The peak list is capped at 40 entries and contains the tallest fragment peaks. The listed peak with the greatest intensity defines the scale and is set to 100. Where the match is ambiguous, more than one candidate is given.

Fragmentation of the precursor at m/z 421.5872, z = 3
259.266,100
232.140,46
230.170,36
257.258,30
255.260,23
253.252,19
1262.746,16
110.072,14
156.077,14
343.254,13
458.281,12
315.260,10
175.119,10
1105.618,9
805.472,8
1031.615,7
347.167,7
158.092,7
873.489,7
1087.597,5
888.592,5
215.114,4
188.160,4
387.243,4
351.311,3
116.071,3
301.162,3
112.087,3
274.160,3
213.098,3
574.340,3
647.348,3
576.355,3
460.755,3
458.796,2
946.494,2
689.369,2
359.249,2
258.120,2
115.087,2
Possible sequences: {"(tmt)-IDTK(tmt)DGR": "99%"}
Molecular formula: C48[13C]8H97N13[15N]2O17
Calculated monoisotopic mass: 1261.7396 Da
Precursor mass error: +0.1 ppm
Share of listed intensity explained: 42%
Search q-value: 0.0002
Observed mass: 1261.740 Da
What each peak is:
112.087 → immonium R-NH3
158.092 → y1-NH3
175.119 → y1
215.114 → y2-NH3
230.170 → cleaved tag
232.140 → y2
315.260 → a1
343.254 → b1
347.167 → y3
458.281 → b2
458.796 → b4²⁺
460.755 → y6²⁺
574.340 → int(DTK(tmt))
689.369 → int(DTK(tmt)D)
805.472 → y5
1031.615 → b5
1262.746 → parent

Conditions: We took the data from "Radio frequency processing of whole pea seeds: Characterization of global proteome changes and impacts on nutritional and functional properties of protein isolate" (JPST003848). Taxonomy: Lathyrus oleraceus subsp. oleraceus. Conditions of this sample: material: seed protein isolate. The enzyme used for digestion was trypsin. Acquired on Q Exactive.